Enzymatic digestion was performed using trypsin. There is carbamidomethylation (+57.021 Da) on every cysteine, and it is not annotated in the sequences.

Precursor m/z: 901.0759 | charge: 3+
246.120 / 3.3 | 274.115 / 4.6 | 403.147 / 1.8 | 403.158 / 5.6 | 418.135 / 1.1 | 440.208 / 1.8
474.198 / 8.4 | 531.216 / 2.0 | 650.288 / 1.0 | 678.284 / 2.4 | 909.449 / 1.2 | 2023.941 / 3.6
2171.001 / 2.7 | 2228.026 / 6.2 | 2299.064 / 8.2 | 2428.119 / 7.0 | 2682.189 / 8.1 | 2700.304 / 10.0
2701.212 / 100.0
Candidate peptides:
1. CVE[Methyl]AGFSSIMFDGSHYPIEENVAK [0.35]
Precursor neutral mass: 2700.206 Da
What each peak is: 403.158: b(3) | 474.198: b(4) | 531.216: b(5) | 650.288: a(6) | 678.284: b(6) | 2023.941: y(18) | 2171.001: y(19) | 2228.026: y(20) | 2299.064: y(21) | 2701.212: prec